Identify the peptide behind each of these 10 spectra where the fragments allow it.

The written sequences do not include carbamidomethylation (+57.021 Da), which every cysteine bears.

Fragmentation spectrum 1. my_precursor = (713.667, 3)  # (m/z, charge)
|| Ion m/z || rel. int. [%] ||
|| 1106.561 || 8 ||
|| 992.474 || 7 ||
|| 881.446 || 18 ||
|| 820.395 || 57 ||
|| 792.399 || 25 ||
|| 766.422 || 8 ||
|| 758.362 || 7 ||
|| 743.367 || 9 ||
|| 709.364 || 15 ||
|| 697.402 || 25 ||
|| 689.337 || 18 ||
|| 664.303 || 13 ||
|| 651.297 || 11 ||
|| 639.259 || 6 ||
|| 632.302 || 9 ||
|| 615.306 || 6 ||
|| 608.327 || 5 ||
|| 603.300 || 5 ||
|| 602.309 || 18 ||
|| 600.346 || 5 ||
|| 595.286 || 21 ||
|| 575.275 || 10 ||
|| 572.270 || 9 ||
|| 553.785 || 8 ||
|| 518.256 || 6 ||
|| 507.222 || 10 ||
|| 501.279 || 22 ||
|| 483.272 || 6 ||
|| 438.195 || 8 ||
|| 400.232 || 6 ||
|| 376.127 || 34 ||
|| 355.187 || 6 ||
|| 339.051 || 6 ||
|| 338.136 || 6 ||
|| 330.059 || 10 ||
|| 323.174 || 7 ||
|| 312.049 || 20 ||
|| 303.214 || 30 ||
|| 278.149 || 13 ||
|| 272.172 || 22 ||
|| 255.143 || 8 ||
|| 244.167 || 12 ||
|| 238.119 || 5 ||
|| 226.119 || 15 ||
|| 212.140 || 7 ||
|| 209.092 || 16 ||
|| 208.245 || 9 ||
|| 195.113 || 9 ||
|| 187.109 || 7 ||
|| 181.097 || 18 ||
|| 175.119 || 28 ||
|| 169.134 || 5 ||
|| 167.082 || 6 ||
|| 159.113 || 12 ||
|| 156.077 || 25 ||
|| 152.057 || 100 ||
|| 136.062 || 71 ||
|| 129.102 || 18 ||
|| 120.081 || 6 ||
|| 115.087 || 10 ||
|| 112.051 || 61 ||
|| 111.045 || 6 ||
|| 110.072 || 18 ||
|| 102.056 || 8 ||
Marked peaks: 175.119 (y1); 272.172 (y2); 400.232 (y3); 501.279 (y4); 600.346 (y5); 697.402 (y6); 651.297 (y11^2); 255.143 (y2-NH3); 483.272 (y4-H2O); 766.422 (y7-H3PO4); 881.446 (y8-H3PO4); 1106.561 (y10-H3PO4); 553.785 (y10-H3PO4^2); 602.309 (y11-H3PO4^2); 209.092 (b2-H2O); 338.136 (b3-H2O); 595.286 (b5-H2O); 820.395 (b7-H2O); 572.270 (b10-NH3^2); 102.056 (a1); 323.174 (PQP internal); 709.364 (PETRPQ internal)
Candidates, best first:
1. EPETRPQPPQDS(ph)PVTQPR [99%]

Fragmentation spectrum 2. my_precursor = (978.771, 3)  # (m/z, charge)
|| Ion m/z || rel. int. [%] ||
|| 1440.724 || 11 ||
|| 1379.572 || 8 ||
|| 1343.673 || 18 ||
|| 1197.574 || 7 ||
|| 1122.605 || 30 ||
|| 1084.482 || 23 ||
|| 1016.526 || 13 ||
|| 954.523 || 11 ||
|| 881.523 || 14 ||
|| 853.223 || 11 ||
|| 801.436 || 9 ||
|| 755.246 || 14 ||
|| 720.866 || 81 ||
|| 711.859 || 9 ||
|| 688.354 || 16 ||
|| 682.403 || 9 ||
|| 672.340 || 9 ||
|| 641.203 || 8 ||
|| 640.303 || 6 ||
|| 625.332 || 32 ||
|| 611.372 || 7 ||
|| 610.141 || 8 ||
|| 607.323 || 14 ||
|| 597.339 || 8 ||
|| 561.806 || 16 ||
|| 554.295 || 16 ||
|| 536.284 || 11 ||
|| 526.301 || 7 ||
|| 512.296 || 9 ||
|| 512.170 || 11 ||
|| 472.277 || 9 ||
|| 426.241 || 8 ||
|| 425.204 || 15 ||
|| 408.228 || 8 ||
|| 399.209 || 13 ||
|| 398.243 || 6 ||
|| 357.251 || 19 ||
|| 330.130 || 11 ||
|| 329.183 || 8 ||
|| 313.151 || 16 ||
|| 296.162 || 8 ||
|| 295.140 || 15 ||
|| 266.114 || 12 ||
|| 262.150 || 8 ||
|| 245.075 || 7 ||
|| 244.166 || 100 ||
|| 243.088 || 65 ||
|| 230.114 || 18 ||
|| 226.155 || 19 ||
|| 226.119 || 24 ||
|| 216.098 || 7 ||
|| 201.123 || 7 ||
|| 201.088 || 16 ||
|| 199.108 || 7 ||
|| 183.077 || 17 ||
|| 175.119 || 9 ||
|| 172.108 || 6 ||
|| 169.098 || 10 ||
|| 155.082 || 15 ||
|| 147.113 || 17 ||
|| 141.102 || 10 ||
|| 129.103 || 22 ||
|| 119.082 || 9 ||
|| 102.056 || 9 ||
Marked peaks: 147.113 (y1); 244.166 (y2); 216.098 (b3); 129.103 (y1-H2O); 226.155 (y2-H2O); 102.056 (immonium E)
Candidates, best first:
1. AGSVTSDYLEYM(ox)MDGSPSSRRTDAPPK [35%]

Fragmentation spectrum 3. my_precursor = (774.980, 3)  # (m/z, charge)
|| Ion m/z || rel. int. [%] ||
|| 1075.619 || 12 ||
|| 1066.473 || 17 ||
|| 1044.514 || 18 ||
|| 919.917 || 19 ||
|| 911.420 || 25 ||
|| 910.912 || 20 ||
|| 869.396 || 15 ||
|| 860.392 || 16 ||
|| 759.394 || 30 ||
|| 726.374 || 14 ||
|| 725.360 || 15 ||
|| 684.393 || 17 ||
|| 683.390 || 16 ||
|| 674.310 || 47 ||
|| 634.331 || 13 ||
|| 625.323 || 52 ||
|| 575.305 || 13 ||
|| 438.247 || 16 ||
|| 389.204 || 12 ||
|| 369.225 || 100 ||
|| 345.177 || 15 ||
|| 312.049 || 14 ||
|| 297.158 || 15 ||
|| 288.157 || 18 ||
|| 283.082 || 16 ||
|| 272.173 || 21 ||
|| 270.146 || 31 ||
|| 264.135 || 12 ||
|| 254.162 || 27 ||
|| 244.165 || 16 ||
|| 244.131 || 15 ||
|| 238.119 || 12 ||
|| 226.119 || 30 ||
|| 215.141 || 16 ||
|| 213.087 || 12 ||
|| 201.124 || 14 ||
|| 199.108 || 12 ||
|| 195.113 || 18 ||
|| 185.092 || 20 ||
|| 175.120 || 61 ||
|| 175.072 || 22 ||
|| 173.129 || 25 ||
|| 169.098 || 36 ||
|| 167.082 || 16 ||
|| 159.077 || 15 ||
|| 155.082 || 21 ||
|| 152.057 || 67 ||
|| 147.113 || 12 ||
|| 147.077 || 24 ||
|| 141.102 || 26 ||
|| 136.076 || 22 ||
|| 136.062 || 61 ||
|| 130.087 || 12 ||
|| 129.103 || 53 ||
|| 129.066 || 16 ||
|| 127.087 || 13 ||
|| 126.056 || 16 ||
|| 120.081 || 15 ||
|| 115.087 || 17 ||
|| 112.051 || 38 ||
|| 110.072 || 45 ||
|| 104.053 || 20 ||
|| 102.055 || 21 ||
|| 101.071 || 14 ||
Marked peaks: 175.120 (y1); 272.173 (y2); 369.225 (y3); 175.072 (b2); 288.157 (b3); 389.204 (b4); 1066.473 (b10); 254.162 (y2-H2O); 438.247 (y4-H3PO4); 575.305 (y5-H3PO4); 759.394 (y7-H3PO4); 270.146 (b3-H2O); 147.077 (a2); 102.055 (immonium E); 104.053 (immonium M); 110.072 (immonium H); 136.076 (immonium Y)
Candidates, best first:
1. SSITGYGREDMST(ph)PSHS(ph)PPR via the M+1 peak [60%]
2. SSITGYGREDMS(ph)TPSHS(ph)PPR via the M+1 peak [20%]

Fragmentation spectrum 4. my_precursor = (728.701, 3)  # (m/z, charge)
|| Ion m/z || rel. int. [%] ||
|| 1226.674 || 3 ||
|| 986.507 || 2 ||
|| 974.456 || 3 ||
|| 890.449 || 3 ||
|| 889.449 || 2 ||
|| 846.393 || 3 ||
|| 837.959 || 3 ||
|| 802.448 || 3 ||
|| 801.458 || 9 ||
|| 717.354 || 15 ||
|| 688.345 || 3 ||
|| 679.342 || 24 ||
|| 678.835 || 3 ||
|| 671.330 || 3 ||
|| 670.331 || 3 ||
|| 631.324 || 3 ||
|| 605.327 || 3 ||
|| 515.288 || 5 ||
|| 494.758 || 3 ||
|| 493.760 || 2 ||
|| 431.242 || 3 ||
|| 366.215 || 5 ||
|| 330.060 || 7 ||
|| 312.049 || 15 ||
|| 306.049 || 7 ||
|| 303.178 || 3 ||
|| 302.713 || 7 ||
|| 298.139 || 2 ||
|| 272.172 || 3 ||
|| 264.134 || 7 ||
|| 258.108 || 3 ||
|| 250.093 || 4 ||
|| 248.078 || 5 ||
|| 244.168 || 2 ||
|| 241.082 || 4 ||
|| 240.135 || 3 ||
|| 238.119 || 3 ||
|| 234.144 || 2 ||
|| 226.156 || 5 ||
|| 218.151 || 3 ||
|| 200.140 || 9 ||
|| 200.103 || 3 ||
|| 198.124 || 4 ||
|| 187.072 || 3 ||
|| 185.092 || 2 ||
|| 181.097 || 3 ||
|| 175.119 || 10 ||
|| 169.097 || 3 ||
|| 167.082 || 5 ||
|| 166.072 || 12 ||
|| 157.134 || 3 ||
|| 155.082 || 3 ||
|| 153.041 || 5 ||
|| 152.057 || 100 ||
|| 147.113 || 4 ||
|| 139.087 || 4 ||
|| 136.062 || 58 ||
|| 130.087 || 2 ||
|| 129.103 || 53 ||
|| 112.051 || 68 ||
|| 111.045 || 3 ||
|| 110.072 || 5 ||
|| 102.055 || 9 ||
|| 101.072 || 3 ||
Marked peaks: 147.113 (y1); 234.144 (y2); 605.327 (y6); 1226.674 (y12); 129.103 (y1-H2O); 130.087 (y1-NH3); 157.134 (a2); 102.055 (immonium E)
Candidates, best first:
1. LAKPAS(ph)KT(ph)PEAKPVVNGTSK via the M+1 peak [75%]

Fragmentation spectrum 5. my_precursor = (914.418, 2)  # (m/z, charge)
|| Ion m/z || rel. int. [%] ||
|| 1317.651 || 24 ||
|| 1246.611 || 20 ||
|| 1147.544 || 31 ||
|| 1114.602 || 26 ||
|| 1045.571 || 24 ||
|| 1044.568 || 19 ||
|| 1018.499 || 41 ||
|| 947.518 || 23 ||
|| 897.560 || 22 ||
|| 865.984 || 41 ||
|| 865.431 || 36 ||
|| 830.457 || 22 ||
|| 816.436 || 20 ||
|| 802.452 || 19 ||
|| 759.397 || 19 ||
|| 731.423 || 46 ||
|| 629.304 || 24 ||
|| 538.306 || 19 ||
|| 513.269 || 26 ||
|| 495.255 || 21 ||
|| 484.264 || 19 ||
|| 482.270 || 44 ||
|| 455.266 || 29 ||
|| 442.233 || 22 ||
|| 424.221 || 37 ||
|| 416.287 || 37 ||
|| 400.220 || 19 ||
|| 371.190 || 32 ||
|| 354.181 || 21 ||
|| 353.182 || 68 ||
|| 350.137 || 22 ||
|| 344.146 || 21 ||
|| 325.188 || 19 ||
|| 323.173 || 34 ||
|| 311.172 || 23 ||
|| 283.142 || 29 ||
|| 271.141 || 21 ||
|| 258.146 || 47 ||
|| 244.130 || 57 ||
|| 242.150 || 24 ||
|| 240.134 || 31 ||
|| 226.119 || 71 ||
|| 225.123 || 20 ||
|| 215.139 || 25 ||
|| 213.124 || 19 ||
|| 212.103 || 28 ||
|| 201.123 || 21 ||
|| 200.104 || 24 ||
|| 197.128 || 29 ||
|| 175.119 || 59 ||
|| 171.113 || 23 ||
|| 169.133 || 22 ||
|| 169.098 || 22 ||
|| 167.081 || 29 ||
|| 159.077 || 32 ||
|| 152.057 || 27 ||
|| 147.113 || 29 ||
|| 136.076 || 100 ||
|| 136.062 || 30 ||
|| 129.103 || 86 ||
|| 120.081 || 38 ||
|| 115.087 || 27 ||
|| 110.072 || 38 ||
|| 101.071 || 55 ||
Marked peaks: 759.397 (y7); 1018.499 (y10); 1147.544 (y11); 1246.611 (y12); 1317.651 (y13); 244.130 (b2); 400.220 (y3-NH3); 226.119 (b2-H2O)
Candidates, best first:
1. KDS(ph)VAVEGAMGGEVIRE via the M+1 peak [90%]

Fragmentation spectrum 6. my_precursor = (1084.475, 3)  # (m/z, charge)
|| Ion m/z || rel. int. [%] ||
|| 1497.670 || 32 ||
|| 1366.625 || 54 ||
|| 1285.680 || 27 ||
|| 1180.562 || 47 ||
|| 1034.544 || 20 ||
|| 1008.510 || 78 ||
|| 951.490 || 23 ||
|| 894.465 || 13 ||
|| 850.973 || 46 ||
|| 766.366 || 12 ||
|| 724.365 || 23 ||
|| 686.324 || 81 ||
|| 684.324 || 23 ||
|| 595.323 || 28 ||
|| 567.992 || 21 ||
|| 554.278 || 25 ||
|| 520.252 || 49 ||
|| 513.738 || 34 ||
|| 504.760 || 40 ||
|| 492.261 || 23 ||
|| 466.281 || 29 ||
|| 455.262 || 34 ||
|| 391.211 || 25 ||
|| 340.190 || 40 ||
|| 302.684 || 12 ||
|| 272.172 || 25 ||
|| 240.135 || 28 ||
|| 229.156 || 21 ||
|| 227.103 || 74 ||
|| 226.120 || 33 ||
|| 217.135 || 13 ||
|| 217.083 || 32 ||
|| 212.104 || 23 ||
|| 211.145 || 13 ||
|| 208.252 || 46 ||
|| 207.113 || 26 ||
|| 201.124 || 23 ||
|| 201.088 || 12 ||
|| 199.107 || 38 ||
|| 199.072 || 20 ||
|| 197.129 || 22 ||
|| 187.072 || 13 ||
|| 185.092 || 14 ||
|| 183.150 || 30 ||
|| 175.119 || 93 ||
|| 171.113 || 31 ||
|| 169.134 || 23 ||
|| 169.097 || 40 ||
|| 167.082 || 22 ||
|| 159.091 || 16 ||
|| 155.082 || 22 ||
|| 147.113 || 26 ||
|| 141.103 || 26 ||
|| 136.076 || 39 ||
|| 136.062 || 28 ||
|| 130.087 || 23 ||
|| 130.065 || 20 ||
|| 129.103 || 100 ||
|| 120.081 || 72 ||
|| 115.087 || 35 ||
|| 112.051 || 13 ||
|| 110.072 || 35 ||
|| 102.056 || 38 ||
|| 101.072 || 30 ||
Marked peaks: 175.119 (y1); 466.281 (y3); 595.323 (y4); 724.365 (y5); 894.465 (y7); 951.490 (y8); 1008.510 (y9); 504.760 (y9^2); 1180.562 (y11); 1366.625 (y13); 1497.670 (y14); 391.211 (b3); 520.252 (b4); 686.324 (b6-H3PO4); 513.738 (b10-H3PO4^2); 207.113 (a2); 492.261 (a4); 212.104 (PGG internal); 102.056 (immonium E); 120.081 (immonium F); 136.076 (immonium Y)
Candidates, best first:
1. SFREPS(ph)PGGEVAESELMGEGDGGGLEEYKR via the M+2 peak [90%]

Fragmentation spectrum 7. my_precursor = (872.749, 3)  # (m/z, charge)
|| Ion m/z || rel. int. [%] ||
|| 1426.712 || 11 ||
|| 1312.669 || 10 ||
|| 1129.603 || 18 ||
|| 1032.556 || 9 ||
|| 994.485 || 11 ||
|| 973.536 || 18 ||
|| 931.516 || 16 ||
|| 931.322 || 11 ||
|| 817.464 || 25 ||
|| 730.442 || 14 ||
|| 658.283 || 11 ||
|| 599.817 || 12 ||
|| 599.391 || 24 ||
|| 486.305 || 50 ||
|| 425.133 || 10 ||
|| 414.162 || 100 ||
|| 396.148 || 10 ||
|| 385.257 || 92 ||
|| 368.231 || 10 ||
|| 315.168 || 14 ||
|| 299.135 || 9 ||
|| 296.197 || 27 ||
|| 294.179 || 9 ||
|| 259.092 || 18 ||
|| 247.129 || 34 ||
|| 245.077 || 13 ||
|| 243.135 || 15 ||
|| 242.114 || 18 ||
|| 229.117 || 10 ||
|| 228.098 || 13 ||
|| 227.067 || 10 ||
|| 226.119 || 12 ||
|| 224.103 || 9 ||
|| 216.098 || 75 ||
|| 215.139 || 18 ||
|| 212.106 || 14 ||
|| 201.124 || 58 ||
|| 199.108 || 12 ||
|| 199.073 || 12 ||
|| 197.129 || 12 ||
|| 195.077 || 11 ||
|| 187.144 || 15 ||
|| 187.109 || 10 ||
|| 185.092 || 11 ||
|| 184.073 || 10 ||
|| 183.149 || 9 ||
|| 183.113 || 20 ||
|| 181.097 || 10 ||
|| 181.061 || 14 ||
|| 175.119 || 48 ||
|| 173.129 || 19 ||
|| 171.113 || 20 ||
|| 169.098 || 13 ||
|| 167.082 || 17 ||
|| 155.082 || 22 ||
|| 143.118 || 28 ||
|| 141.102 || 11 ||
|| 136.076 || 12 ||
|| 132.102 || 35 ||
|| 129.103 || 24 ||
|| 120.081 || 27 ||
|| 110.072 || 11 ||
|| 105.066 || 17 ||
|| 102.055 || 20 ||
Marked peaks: 175.119 (y1); 385.257 (y3); 486.305 (y4); 599.391 (y5); 201.124 (b2); 368.231 (y3-NH3); 183.113 (b2-H2O); 296.197 (b3-H2O); 173.129 (a2); 102.055 (immonium E)
Candidates, best first:
1. VTIEESASSAVNGGS(ph)PTNSM(ox)LTPIR via the M+2 peak [25%]
2. VTIEESASSAVNGGSPTNS(ph)M(ox)LTPIR via the M+2 peak [15%]
3. VTIEESASSAVNGGSPT(ph)NSM(ox)LTPIR via the M+2 peak [5%]

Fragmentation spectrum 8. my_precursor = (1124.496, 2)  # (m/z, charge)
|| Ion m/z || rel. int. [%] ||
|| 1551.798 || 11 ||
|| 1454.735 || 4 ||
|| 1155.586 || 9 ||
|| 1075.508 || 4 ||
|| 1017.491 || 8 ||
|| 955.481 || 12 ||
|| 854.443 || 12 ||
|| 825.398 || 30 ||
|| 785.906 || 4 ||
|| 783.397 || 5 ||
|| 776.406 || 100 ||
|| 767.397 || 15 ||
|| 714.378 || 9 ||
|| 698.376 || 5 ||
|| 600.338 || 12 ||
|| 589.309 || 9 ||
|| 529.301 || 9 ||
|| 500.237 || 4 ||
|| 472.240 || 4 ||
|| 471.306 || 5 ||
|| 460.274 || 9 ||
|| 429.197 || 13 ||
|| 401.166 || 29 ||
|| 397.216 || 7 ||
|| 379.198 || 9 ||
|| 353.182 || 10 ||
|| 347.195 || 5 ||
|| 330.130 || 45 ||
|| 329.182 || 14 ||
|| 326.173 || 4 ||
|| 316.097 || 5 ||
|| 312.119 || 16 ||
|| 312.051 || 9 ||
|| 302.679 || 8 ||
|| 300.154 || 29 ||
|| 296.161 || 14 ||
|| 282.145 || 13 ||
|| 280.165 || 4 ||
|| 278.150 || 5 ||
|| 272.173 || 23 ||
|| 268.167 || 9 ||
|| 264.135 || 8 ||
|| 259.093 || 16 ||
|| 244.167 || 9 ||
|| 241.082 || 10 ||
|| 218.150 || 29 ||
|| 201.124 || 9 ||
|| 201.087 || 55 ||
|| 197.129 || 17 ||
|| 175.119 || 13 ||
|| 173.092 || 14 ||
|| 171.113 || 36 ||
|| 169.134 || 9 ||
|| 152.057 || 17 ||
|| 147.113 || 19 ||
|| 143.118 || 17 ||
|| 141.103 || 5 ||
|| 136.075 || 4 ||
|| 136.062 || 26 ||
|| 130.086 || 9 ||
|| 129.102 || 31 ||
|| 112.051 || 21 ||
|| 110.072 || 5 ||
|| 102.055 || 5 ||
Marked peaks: 147.113 (y1); 218.150 (y2); 347.195 (y3); 460.274 (y4); 171.113 (b2); 300.154 (b3); 429.197 (b4); 500.237 (b5); 129.102 (y1-H2O); 130.086 (y1-NH3); 201.124 (y2-NH3); 329.182 (y3-H2O); 529.301 (y5-H3PO4); 600.338 (y6-H3PO4); 714.378 (y7-H3PO4); 825.398 (y16-H3PO4^2); 282.145 (b3-H2O); 143.118 (a2); 472.240 (a5); 278.150 (PPT-H2O internal); 296.161 (PPT internal); 312.119 (AEE-H2O internal); 330.130 (AEE internal); 401.166 (AEEA internal); 102.055 (immonium E)
Candidates, best first:
1. VAEEAPPTTSLT(ph)ASNAS(ph)LEAK via the M+1 peak [25%]
2. VAEEAPPTTS(ph)LTASNAS(ph)LEAK via the M+1 peak [25%]
3. VAEEAPPTTSLTAS(ph)NAS(ph)LEAK via the M+1 peak [15%]
4. VAEEAPPTT(ph)SLTASNAS(ph)LEAK via the M+1 peak [15%]

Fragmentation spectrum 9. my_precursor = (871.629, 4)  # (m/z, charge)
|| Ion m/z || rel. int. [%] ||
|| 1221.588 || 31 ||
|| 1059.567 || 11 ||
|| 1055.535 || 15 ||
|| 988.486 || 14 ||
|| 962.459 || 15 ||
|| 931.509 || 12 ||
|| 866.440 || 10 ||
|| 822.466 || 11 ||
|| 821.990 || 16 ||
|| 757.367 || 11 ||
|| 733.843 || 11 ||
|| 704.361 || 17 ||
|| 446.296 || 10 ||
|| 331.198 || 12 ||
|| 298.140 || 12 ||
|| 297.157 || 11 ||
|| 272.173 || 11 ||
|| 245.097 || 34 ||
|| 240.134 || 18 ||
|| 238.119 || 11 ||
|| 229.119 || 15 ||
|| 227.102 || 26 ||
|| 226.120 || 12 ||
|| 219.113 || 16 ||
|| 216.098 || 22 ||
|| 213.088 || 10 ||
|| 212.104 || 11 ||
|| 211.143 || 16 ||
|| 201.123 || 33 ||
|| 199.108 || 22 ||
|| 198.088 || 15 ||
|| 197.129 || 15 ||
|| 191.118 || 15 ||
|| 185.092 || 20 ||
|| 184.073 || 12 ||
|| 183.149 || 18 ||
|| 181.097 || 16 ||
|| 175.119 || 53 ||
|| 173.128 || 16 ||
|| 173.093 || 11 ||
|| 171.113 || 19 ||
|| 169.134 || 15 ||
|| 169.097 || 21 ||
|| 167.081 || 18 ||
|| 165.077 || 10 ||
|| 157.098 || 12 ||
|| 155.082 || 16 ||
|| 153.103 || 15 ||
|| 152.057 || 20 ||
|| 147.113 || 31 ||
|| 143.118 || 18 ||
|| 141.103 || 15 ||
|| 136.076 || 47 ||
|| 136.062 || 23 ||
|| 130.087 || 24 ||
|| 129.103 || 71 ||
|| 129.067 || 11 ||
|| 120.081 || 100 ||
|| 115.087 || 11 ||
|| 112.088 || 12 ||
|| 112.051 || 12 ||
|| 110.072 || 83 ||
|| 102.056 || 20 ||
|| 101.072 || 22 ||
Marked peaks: -
Candidates, best first: no peptide assigned

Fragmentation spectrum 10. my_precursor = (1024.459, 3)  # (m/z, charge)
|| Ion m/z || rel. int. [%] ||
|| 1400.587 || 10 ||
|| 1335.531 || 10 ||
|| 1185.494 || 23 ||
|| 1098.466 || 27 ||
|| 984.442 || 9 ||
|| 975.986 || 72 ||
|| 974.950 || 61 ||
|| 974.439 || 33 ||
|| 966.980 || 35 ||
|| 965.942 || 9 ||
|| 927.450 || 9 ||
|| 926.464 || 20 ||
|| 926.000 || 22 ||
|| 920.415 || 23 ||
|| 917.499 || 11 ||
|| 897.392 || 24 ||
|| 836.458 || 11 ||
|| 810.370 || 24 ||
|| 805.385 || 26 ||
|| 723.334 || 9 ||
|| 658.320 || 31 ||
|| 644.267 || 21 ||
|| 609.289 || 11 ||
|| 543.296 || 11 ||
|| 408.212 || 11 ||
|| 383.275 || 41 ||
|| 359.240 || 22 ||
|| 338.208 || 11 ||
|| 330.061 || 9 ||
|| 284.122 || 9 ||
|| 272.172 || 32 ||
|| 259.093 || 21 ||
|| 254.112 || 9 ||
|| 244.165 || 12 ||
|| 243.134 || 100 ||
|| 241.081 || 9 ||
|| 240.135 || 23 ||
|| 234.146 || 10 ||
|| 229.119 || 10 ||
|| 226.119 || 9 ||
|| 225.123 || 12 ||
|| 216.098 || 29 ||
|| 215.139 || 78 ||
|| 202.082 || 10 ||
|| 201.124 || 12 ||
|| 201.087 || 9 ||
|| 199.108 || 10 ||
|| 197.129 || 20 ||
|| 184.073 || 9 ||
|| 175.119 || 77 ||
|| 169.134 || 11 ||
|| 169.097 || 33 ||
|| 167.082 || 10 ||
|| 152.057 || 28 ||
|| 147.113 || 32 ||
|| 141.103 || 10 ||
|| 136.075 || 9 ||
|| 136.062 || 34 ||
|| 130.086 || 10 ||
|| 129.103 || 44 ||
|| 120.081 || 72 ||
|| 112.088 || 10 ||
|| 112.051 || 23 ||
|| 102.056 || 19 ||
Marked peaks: 147.113 (y1); 234.146 (y2); 408.212 (y4); 609.289 (y6); 723.334 (y7); 810.370 (y8); 897.392 (y9); 984.442 (y10); 1098.466 (y12); 1185.494 (y13); 1400.587 (y15); 383.275 (b3); 129.103 (y1-H2O); 130.086 (y1-NH3); 1335.531 (y27-H2O^2); 836.458 (b8-H3PO4); 184.073 (SGG-H2O internal); 202.082 (SGG internal); 102.056 (immonium E); 112.088 (immonium R-NH3); 120.081 (immonium F)
Candidates, best first:
1. LLRPSES(ph)ATSFSNVTNTSGGSSSNSNSSSK via the M+1 peak [30%]
2. LLRPS(ph)ESATSFSNVTNTSGGSSSNSNSSSK via the M+1 peak [25%]
3. LLRPSESATSFS(ph)NVTNTSGGSSSNSNSSSK via the M+1 peak [10%]
4. LLRPSESAT(ph)SFSNVTNTSGGSSSNSNSSSK via the M+1 peak [10%]

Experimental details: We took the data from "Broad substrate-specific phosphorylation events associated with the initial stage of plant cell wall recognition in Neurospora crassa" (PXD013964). Sample organism: Neurospora crassa. Proteins were digested with trypsin. MS instrument: Q Exactive.